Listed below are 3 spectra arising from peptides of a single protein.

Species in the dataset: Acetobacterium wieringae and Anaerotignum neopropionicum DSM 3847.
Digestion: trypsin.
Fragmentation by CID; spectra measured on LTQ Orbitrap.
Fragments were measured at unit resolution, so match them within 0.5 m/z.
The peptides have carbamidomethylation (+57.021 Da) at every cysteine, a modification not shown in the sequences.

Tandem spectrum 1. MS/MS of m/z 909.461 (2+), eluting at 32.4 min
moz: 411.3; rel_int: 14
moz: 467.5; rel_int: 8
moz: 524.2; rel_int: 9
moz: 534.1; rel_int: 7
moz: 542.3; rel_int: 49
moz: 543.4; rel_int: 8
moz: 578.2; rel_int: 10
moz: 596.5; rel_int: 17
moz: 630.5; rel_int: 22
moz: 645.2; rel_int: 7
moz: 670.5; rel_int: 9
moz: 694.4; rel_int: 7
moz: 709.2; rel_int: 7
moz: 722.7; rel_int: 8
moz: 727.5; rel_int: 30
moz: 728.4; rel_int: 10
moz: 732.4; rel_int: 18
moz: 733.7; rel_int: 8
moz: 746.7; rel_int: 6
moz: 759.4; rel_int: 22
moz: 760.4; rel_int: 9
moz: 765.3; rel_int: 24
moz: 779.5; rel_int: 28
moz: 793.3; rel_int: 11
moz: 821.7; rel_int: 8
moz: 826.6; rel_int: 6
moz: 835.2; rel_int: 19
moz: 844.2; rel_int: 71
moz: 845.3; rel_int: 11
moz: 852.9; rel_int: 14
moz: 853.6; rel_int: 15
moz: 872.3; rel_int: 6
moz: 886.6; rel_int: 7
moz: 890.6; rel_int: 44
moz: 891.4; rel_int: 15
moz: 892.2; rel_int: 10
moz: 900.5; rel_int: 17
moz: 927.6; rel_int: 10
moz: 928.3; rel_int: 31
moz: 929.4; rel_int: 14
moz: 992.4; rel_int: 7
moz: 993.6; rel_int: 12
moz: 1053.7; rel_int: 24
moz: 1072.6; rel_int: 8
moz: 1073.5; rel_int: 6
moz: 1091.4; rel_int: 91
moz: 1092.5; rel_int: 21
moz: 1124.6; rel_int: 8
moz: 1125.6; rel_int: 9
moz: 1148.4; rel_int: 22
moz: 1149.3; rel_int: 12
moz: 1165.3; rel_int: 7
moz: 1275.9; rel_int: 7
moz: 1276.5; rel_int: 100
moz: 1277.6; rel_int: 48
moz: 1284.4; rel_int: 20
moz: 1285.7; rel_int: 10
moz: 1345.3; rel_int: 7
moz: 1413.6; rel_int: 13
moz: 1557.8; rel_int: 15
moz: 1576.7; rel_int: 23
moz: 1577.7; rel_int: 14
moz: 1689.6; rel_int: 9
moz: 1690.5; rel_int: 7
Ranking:
#1 KIYECAYYGKPALEI - firm
Assignments: 542.3 y5; 670.5 y6; 727.5 y7; 890.6 y8; 1053.7 y9; 1124.6 y10; 1284.4 y11; 1413.6 y12; 1576.7 y13; 1689.6 y14; 534.1 b4; 694.4 b5; 765.3 b6; 928.3 b7; 1091.4 b8; 1148.4 b9; 1276.5 b10; 722.7 b12²⁺; 1557.8 b13; 779.5 b13²⁺; 844.2 b14²⁺; 524.2 y5-H2O; 709.2 y7-H2O; 872.3 y8-H2O; 900.5 prec-H2O²⁺; 543.4 y5 iso1; 728.4 y7 iso1; 891.4 y8 iso1; 929.4 b7 iso1; 1092.5 b8 iso1; 1149.3 b9 iso1; 1277.6 b10 iso1; 1577.7 y13 iso1; 1690.5 y14 iso1

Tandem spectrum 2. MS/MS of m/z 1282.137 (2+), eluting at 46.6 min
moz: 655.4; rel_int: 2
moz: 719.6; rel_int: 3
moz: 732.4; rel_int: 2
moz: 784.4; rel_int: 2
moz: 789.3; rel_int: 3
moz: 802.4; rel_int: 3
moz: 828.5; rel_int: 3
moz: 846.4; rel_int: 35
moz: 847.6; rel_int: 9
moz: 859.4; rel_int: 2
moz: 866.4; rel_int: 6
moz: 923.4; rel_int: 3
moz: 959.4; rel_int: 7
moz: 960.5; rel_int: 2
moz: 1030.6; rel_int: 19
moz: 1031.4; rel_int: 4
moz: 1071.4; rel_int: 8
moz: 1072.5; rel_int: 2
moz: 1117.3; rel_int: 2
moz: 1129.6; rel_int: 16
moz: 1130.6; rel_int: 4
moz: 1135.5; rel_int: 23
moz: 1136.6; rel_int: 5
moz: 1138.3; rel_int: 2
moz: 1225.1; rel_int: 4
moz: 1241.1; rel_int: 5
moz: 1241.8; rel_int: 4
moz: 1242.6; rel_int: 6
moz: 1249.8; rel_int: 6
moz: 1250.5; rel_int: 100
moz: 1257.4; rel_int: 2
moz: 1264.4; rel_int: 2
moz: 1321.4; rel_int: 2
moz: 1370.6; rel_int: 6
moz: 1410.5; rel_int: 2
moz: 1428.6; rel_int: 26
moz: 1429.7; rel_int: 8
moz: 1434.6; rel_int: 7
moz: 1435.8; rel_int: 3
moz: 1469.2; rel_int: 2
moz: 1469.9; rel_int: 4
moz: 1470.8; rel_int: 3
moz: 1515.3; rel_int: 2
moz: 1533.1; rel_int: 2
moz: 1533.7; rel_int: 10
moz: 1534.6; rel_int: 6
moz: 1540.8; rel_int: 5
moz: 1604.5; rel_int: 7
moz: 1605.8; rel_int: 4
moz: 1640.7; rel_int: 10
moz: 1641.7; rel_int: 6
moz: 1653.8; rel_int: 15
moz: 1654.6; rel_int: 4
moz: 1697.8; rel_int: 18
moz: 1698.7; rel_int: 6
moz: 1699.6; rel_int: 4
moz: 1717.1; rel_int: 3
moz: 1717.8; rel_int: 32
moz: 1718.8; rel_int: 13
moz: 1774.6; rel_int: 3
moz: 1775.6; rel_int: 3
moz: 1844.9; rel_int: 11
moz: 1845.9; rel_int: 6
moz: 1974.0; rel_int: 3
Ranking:
#1 GGKEM(+15.99)AEFGPDWIVAIGGGSALDAAK - firm
Assignments: 732.4 y8; 789.3 y9; 846.4 y10; 959.4 y11; 1030.6 y12; 1129.6 y13; 1242.6 y14; 1428.6 y15; 1640.7 y17; 1697.8 y18; 1844.9 y19; 1974.0 y20; 1225.1 y24²⁺; 866.4 b8; 923.4 b9; 1135.5 b11; 1321.4 b12; 1434.6 b13; 1533.7 b14; 1717.8 b16; 847.6 y10 iso1; 960.5 y11 iso1; 1031.4 y12 iso1; 1130.6 y13 iso1; 1136.6 b11 iso1; 1429.7 y15 iso1; 1435.8 b13 iso1; 1534.6 b14 iso1; 1641.7 y17 iso1; 1698.7 y18 iso1; 1718.8 b16 iso1; 1845.9 y19 iso1

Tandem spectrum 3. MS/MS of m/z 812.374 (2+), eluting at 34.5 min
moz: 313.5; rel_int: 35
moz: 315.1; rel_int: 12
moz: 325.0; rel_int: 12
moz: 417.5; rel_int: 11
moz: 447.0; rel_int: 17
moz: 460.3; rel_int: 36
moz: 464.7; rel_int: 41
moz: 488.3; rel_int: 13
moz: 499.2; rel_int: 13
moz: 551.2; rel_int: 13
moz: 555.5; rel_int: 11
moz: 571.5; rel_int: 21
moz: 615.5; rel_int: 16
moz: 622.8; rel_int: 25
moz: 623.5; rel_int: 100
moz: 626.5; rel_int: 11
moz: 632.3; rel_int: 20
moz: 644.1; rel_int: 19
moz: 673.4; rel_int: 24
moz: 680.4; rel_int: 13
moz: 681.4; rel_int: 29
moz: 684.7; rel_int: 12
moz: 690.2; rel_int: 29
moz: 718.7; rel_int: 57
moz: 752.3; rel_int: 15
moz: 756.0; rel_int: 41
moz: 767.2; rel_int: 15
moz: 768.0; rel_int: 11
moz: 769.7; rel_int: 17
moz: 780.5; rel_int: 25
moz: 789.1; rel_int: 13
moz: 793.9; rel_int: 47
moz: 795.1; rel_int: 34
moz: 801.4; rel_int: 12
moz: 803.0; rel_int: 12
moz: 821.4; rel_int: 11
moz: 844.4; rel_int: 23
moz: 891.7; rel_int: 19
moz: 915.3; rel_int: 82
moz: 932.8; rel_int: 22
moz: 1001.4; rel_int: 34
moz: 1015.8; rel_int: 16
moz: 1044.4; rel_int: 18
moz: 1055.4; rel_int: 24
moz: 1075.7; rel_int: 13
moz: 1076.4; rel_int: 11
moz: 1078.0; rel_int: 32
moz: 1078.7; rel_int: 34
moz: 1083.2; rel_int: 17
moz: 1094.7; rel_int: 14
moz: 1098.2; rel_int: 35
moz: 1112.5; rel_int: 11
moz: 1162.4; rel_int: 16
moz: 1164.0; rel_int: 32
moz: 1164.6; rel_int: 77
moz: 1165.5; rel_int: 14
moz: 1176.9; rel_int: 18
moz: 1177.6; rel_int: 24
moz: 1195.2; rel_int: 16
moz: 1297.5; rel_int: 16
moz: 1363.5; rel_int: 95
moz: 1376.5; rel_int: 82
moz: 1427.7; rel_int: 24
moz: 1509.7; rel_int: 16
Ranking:
#1 IM(+15.99)WVYYEYPDTK - firm
Assignments: 460.3 y4; 623.5 y5; 752.3 y6; 915.3 y7; 1078.7 y8; 1177.6 y9; 1363.5 y10; 756.0 y11²⁺; 447.0 b3; 1001.4 b7; 1164.6 b8; 1376.5 b10; 681.4 a5; 1165.5 b8 iso1

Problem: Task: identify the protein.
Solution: Iron-containing alcohol dehydrogenase (FXB42_01820, A0A5D0WWM4, Acetobacterium wieringae).

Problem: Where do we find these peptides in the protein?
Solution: GGKEMAEFGPDWIVAIGGGSALDAAK (77-102), IMWVYYEYPDTK (103-114), KIYECAYYGKPALEI (371-385).

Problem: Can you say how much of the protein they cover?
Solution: Covered residues: 53/385 (14%).